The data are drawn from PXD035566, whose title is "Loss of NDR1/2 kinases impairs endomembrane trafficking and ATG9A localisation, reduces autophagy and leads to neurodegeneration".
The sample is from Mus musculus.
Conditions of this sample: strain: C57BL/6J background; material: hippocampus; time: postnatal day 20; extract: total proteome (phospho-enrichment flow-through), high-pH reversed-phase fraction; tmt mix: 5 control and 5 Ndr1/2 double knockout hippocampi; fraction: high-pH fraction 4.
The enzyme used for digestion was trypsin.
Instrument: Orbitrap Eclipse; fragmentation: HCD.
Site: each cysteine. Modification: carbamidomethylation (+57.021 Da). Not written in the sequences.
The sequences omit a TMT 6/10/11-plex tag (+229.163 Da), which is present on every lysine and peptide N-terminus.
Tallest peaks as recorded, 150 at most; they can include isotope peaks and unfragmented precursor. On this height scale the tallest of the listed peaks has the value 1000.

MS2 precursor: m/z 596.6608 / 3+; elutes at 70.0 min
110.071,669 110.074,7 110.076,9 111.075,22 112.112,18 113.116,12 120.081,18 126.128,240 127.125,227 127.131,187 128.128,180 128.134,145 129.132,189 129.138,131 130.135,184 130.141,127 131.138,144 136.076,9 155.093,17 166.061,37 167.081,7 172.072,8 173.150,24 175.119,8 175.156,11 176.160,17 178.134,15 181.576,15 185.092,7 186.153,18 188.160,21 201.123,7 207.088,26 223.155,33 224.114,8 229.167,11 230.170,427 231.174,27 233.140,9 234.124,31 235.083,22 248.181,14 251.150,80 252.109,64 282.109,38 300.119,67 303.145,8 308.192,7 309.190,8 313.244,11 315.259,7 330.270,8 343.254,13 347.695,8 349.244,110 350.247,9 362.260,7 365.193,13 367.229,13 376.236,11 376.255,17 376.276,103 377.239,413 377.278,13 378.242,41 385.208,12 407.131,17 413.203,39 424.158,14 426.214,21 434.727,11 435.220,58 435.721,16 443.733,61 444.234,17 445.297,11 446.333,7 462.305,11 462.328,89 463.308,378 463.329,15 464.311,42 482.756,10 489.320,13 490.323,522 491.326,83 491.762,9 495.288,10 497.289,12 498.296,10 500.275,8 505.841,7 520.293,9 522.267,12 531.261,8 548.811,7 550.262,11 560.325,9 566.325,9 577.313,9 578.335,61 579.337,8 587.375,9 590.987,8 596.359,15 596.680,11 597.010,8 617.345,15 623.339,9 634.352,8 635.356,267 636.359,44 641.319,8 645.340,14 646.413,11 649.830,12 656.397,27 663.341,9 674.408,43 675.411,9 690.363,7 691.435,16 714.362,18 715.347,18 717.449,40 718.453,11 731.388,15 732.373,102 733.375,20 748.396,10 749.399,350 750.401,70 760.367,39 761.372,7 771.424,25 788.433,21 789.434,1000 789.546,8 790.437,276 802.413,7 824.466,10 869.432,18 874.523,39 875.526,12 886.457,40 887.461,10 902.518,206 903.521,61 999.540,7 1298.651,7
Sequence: FLPSDLHNGDSK
Posterior probability: 99%
Also possible: none in contention
Mods: only the fixed ones
Molecular formula: C74[13C]8H128N18[15N]2O24
Calculated monoisotopic mass: 1786.9619 Da
Precursor error: -0.8 ppm
Protein match: Sulfotransferase 4A1 (Sult4a1, P63046)
Species: Mus musculus
Fragment matches:
imm. H	110.071
imm. H M+1	111.075
imm. F	120.081
tag reporter	126.128
tag reporter	127.125
tag reporter	127.131
tag reporter	128.128
tag reporter	128.134
tag reporter	129.132
tag reporter	129.138
tag reporter	130.135
tag reporter	130.141
tag reporter	131.138
int(PS-H2O)	167.081
int(NG)	172.072
int(PS)	185.092
y2-H2O++	223.155
int(HN-CO)	224.114
cleaved tag	230.170
cleaved tag M+1	231.174
int(LH)	251.150
int(HN)	252.109
int(PSD-H2O)	282.109
int(PSD)	300.119
a1	349.244
a1 M+1	350.247
int(LHN)	365.193
y1	376.276
b1	377.239
y1 M+1	377.278
b1 M+1	378.242
int(LPSD)	413.203
int(HNGD)	424.158
y6-H2O++	434.727
y6-NH3++	435.220
y6-NH3++ M+1	435.721
y6++	443.733
y6++ M+1	444.234
y2-H2O	445.297
a2	462.328
y2	463.308
a2 M+1	463.329
y2 M+1	464.311
b2	490.323
b2 M+1	491.326
y7-NH3++	491.762
y7++	500.275
b7++	520.293
int(PSDLH)	550.262
y3-H2O	560.325
b8++	577.313
y3	578.335
y3 M+1	579.337
b3	587.375
precursor-NH3+++	590.987
y4-H2O	617.345
y4	635.356
y4 M+1	636.359
y10-NH3++	641.319
a4	646.413
y10++	649.830
b4-H2O	656.397
b10++	663.341
b4	674.408
b4 M+1	675.411
y5-H2O	731.388
y5-NH3	732.373
y5-NH3 M+1	733.375
y5	749.399
y5 M+1	750.401
b5-H2O	771.424
b5	789.434
b5 M+1	790.437
y6-NH3	869.432
a6	874.523
a6 M+1	875.526
y6	886.457
y6 M+1	887.461
b6	902.518
b6 M+1	903.521
y7	999.540
y10	1298.651